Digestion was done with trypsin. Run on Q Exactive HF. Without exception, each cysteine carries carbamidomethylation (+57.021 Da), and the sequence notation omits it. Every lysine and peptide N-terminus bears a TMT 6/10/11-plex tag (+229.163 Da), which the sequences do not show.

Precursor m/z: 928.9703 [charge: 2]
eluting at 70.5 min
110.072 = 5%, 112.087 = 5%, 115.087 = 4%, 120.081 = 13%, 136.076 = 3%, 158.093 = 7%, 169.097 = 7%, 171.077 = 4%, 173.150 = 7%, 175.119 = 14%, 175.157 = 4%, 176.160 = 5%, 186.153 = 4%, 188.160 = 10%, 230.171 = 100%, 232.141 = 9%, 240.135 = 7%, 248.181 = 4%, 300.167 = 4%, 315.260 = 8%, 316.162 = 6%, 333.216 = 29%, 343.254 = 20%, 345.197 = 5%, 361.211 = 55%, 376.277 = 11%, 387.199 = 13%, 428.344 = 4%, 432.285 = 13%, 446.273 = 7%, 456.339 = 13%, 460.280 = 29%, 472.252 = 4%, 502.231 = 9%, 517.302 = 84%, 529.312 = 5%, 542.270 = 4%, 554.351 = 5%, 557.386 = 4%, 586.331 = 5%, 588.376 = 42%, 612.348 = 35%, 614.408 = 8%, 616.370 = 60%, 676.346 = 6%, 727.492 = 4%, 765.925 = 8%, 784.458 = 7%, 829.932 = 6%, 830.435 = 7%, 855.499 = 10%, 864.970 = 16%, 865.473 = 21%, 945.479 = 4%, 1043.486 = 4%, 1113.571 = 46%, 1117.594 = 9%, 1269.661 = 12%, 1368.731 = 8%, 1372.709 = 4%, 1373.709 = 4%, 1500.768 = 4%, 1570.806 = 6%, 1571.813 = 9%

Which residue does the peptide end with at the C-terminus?
Residue: arginine (R).

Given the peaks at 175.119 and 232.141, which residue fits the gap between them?
The step is 57.022; glycine (G) has residue mass 57.021 and matches it.

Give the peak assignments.
- 175.119: y1
- 232.141: y2
- 446.273: y4
- 361.211: b1
- 460.280: b2
- 517.302: b3
- 616.370: b4
- 784.458: b6
- 855.499: b7
- 1117.594: b9
- 158.093: y1-NH3
- 316.162: y3-NH3
- 529.312: y5-CH4SO
- 676.346: y6-CH4SO
- 333.216: a1
- 432.285: a2
- 588.376: a4
- 240.135: int PAA
- 502.231: int PAAFD
- 112.087: imm R-NH3
- 120.081: imm F
- 230.171: cleaved tag

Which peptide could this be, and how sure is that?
{"MVGVPAAFDM(+15.99)M(+15.99)LTGR": 0.99}